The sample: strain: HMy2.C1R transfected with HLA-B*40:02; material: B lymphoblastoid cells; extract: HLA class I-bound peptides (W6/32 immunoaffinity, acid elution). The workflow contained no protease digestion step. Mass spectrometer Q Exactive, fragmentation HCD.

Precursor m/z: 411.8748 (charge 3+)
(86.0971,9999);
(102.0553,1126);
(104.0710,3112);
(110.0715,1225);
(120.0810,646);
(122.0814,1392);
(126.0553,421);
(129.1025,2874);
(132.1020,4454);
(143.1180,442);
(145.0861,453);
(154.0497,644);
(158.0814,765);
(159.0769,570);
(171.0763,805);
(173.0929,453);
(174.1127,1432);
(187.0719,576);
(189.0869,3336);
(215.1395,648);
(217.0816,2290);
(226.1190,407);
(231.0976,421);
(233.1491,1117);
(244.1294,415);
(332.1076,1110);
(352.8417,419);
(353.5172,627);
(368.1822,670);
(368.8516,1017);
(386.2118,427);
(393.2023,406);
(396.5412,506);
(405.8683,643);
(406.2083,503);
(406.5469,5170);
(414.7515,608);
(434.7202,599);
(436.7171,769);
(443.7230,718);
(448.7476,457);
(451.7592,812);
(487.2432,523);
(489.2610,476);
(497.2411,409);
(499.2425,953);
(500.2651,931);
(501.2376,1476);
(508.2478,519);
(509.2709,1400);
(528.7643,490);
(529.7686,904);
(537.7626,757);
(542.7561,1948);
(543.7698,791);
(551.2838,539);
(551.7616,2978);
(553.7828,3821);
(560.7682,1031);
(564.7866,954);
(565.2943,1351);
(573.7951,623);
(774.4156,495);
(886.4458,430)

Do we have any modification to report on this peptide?
No, there is none to report.

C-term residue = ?
Leucine or isoleucine, written L/I.

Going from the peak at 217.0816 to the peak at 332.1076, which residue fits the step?
The gap amounts to 115.0260; the matching residue is aspartate (D) at residue mass 115.0269.

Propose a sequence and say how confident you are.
{"SEDKKFHETL": 0.99}

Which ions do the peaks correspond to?
  132.1020 y1
  233.1491 y2
  774.4156 y6
  451.7592 y7++
  509.2709 y8++
  573.7951 y9++
  217.0816 b2
  332.1076 b3
  368.1822 b6++
  436.7171 b7++
  501.2376 b8++
  551.7616 b9++
  215.1395 y2-H2O
  500.2651 y8-H2O++
  564.7866 y9-H2O++
  542.7561 b9-H2O++
  189.0869 a2
  405.8683 p-H2O+++
  231.0976 int(ET)
  244.1294 int(DK)
  86.0971 imm L/I
  102.0553 imm E
  110.0715 imm H
  120.0810 imm F